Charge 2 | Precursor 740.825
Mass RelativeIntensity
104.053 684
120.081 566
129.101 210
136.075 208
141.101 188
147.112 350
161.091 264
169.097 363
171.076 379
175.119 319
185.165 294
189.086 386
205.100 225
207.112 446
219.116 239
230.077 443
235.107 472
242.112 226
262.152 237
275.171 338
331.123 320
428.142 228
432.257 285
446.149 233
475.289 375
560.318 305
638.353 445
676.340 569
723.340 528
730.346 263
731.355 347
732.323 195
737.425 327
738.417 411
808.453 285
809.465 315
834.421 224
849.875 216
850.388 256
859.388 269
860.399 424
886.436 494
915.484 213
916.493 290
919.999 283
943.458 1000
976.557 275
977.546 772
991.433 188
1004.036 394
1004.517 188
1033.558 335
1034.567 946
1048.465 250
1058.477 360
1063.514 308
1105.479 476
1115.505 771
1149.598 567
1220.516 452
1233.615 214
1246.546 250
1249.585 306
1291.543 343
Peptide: FSMGDGPNDQGLSR (firm, 99%)
Modified residues: none
Elemental formula: C60H93N19O23S
Explained intensity: 28%
Bonds covered: 9 of 13
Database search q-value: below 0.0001
Order not shown by the fragments: F1-S2, P7-D9, G11-L12
Peak annotations: y9 (943.458), y11 (1115.505), immonium M (104.053), immonium F (120.081), y8 (886.436), b2 (235.107), a2 (207.112), int GDG (230.077), y10 (1058.477), y1 (175.119), y5 (560.318), y4 (432.257), y12 (1246.546), y2 (262.152)

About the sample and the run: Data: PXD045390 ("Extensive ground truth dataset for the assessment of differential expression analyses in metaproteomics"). Cleavage enzyme: trypsin. The peptide ions were fragmented by HCD; the mass spectrometer was Orbitrap Exploris 480.